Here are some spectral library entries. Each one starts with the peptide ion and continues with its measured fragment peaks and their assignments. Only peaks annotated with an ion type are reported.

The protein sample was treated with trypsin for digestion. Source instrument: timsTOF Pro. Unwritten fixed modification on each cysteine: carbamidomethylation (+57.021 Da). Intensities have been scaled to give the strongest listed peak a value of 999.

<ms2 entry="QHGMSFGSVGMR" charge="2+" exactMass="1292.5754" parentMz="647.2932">
<moz>306.118 462.246 583.267 606.301 671.268 753.368 840.404 970.413 971.445 1028.466</moz>
<intensity>247 58 241 344 76 412 538 56 385 999</intensity>
<assignment>"b3-NH3" "y4" "y11^2" "y6" "b6-NH3" "y7" "y8" "b10-H2O" "y9" "y10"</assignment>
</ms2>
Est. probability: 99%

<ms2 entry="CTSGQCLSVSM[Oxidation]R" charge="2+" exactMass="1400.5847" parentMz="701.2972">
<moz>244.072 322.149 331.105 345.188 361.155 388.128 409.186 489.725 508.248 531.286 534.198 595.286 669.295 691.354 692.291 708.367 804.402 868.401 989.479 996.456 1053.470 1076.517 1122.494 1140.510</moz>
<intensity>112 130 113 75 164 141 543 81 301 453 173 999 248 80 171 537 318 638 120 285 184 183 209 762</intensity>
<assignment>"b2-H2O" "y2" "b3-H2O" "y3-CH4SO" "internal CLS" "b4-H2O" "y3" "y8-H2O^2" "y4" "y5-CH4SO" "b5" "y5" "prec-CH4SO^2" "y6-NH3" "prec-H2O^2" "y6" "y7-CH4SO" "y7" "y9-CH4SO" "y8" "y9" "y10-CH4SO" "y10-H2O" "y10"</assignment>
</ms2>
Est. probability: 99%